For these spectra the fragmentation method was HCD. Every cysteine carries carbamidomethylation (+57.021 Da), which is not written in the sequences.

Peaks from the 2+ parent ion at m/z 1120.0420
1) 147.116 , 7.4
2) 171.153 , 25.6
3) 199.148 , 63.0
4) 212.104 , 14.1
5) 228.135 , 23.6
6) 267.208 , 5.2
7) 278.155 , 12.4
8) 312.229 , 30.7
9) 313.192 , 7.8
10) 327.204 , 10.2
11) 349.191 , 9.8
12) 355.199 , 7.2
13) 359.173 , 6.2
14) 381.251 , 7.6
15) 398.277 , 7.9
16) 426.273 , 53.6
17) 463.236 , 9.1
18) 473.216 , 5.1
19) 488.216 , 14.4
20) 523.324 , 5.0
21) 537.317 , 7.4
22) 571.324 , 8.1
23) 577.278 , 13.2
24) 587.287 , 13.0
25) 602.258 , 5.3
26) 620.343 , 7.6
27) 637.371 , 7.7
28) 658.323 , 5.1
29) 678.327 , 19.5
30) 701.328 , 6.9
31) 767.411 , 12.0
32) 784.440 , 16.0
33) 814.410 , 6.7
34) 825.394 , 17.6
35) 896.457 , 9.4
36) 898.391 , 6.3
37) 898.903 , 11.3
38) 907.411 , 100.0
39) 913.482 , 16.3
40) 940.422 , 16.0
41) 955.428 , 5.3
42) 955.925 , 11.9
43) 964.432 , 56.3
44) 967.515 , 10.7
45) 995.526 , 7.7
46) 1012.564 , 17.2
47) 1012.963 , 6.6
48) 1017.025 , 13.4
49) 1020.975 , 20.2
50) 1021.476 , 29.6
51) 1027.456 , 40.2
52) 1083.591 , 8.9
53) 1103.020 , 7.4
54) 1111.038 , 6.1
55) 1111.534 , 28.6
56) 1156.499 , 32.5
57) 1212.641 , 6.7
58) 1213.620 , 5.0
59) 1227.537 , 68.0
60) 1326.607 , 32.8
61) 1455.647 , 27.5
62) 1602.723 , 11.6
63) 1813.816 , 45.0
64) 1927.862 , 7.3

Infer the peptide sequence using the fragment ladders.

Since the precursor at m/z 1120.0420 has charge 2+, its neutral mass is 2238.069 Da.

Stepping through the y ions from the C-terminus, beginning from water plus a proton (19.018):
y2 278.155: +259.137 = possibly K + M
y3 349.191: +71.036 = A
y4 463.236: +114.045 = N
y5 577.278: +114.042 = N
y6 678.327: +101.049 = T
y7 825.394: +147.067 = F
y8 940.422: +115.028 = D
y9 1027.456: +87.034 = S
y10 1156.499: +129.043 = E
y11 1227.537: +71.038 = A
y12 1326.607: +99.070 = V
y13 1455.647: +129.040 = E
y14 1602.723: +147.076 = F
y16 1813.816: +211.093 = possibly N + P
y17 1927.862: +114.046 = N
Step from the final y ion to the whole peptide (MH+): 311.21 = residues not identified by this step

b ions in order from the N-terminus, measured from a proton (1.007):
b? 312.229: +311.222 = residues not identified by this step
b? 426.273: +114.044 = N
b? 523.324: +97.051 = P
b? 637.371: +114.047 = N
b? 784.440: +147.069 = F
b? 913.482: +129.042 = E
b? 1083.591: +170.109 = possibly A + V, or G + L/I
b? 1212.641: +129.050 = E

That gives {311.222}NPNFEVAESDFTNNA{259.137}; these steps do not settle the rest.

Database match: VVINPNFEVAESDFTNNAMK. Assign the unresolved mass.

311.222 Da is VVI, whose residues add up to 311.221.
259.137 Da is MK, whose residues add up to 259.135.
The peptide's calculated mass is 2238.063 Da.

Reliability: 0.99
Fragment matches:
mz,ion
212.10,NP internal
228.14,IN internal
278.16,y2
312.23,b3
327.20,VIN internal
349.19,y3
359.17,PNF internal
398.28,a4
426.27,b4
463.24,y4
473.22,NPNF internal
488.22,PNFE internal
523.32,b5
577.28,y5
587.29,PNFEV internal
620.34,b6-NH3
637.37,b6
658.32,PNFEVA internal
678.33,y6
767.41,b7-NH3
784.44,b7
825.39,y7
896.46,b8-NH3
898.90,y16-NH3^2
907.41,y16^2
913.48,b8
940.42,y8
955.43,y17-H2O^2
955.93,y17-NH3^2
964.43,y17^2
995.53,b9-NH3
1020.98,y18^2
1021.48,y18^2 iso1
1027.46,y9
1083.59,b10
1111.04,p-H2O^2
1111.53,p-NH3^2
1156.50,y10
1212.64,b11
1227.54,y11
1326.61,y12
1455.65,y13
1602.72,y14
1813.82,y16
1927.86,y17